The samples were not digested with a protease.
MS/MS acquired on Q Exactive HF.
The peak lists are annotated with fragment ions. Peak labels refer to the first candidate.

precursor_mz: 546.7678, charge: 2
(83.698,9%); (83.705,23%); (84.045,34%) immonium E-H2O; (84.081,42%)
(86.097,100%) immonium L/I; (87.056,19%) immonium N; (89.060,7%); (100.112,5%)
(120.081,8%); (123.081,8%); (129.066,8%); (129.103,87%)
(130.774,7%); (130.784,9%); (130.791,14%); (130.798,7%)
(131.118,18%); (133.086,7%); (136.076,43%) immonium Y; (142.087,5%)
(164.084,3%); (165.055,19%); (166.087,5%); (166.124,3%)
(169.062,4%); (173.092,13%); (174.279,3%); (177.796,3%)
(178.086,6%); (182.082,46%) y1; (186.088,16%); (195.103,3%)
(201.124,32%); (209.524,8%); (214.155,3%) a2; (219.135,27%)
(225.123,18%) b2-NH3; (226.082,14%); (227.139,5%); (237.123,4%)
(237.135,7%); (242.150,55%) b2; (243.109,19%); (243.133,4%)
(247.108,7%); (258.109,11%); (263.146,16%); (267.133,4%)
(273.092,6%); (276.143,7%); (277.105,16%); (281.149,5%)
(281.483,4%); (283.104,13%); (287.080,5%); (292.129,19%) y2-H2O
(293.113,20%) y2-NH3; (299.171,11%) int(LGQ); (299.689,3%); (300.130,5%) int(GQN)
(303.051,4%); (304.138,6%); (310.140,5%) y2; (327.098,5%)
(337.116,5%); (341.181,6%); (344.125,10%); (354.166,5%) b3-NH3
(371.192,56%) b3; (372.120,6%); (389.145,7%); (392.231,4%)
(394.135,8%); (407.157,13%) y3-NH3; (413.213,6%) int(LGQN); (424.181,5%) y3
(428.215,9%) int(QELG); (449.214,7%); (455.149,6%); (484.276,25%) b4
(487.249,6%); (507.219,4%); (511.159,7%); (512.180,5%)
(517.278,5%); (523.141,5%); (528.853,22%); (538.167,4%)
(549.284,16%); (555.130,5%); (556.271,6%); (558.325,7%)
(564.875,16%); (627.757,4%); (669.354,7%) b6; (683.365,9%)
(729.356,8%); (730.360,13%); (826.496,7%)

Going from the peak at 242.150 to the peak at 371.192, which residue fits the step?
A difference of 129.042 is observed; it matches glutamate (E), residue mass 129.043.

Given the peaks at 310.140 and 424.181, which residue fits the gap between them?
Observed 114.041, residue mass 114.043, matched to asparagine (N).

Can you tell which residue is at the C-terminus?
Tyrosine, i.e. Y.

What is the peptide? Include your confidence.
IQELGQNQY (confident, 99%)

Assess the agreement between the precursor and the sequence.
Against the calculated m/z of 546.7696, the error is -3.4 ppm.